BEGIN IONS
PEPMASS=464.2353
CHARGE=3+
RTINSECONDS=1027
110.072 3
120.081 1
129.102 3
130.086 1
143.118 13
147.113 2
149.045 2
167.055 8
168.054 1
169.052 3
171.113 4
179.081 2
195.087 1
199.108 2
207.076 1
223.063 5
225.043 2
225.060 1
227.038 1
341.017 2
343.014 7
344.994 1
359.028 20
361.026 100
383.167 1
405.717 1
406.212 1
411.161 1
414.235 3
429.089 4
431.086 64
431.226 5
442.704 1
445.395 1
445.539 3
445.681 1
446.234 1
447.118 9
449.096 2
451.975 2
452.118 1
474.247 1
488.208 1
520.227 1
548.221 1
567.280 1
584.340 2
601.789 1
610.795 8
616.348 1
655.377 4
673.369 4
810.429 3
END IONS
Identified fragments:
147.113	y1
406.212	y3
616.348	y5
673.369	y6
810.429	y7
405.717	y7(2+)
474.247	y8(2+)
567.280	y10(2+)
610.795	y11(2+)
171.113	b2
129.102	y1-18
130.086	y1-17
601.789	y11-18(2+)
143.118	a2
110.072	imm. H
Candidates, best first:
1. AVSGEHHGPLC[Carbamidomethyl]VK (high, 90%)
Mods: carbamidomethylation on C11; Molecular formula: C59H95N19O18S; Intensity explained: 15%; Backbone bonds with an ion: 8 of 12; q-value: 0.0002; Protein's organism: Phaffia rhodozyma; Observed mass: 1389.684 Da; Order not shown by the fragments: A1-V2, G4-E5, P9-L10, C11-V12

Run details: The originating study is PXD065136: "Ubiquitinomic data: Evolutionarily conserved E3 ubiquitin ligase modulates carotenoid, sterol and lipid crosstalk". Taxonomy: Phaffia rhodozyma. Proteolytic enzyme: trypsin. The fragmentation method was HCD, and the measurements were made on Q Exactive HF-X.